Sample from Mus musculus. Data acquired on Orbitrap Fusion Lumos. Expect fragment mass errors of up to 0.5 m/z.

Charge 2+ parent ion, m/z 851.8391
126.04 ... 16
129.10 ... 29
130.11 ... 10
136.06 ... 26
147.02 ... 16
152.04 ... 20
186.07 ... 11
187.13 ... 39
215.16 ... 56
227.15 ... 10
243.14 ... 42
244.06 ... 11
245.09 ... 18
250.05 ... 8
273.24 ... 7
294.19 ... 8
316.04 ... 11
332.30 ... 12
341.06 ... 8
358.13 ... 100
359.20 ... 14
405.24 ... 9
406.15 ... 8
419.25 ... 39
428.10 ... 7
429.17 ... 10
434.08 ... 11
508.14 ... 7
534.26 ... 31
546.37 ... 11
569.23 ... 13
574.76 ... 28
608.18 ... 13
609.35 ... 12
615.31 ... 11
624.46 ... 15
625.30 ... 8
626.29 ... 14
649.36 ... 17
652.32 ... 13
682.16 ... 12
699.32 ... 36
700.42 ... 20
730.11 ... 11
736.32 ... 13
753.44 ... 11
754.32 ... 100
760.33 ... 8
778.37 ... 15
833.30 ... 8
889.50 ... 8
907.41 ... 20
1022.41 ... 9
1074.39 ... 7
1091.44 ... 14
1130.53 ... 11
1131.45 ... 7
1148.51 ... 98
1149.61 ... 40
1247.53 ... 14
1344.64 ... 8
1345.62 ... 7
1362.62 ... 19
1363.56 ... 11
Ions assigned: 147.02 y1 | 294.19 y2 | 1022.41 y8 | 243.14 b2 | 358.13 b3 | 129.10 y1-H2O | 534.26 y5-NH3 | 1091.44 y9-H3PO4 | 546.37 y9-H3PO4²⁺ | 1148.51 y10-H3PO4 | 574.76 y10-H3PO4²⁺ | 1247.53 y11-H3PO4 | 1362.62 y12-H3PO4 | 215.16 a2 | 429.17 a4 | 682.16 b7-H3PO4 or y12-H3PO4²⁺ | 359.20 b3 isotope | 1149.61 y10-H3PO4 isotope | 1363.56 y12-H3PO4 isotope
Matches:
  LEDVGS[Phospho]VEY[Phospho]AADFK (0.99)
Calculated mass: 1701.6576 Da; Error: +3.5 ppm; Order not fixed by the main ion series: L1-E2, V4-S6, V7-D12